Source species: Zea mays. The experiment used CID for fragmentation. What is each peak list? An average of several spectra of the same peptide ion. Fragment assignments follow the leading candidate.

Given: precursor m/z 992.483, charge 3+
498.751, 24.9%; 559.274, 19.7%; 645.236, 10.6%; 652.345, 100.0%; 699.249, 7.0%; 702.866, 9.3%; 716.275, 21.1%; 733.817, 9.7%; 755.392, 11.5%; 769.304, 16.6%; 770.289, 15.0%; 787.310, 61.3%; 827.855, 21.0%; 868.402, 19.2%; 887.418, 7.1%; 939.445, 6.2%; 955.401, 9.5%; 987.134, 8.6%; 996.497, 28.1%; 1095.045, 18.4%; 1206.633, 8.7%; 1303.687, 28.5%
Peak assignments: 559.27 y5, 755.39 y7 +PV, 996.50 y10 +PGS, 498.75 y10(2+), 1206.63 y12 +PL, 1303.69 y13 +P, 652.35 y13(2+), 702.87 y14(2+) +T, 1095.05 y23(2+), 645.24 b6, 716.28 b7 +A, 787.31 b8 +A, 955.40 b10 +PA, 699.25 b7-NH3, 769.30 b8-H2O, 770.29 b8-NH3
Candidate sequences:
1) ATDNDQAAPAAAQGTTSTPPLPGSPVPSAER (prob. 90%)
Modified residues: none; Molecular formula: C124H199N37O48; Matched intensity: 84%; Backbone bonds with an ion: 10 of 30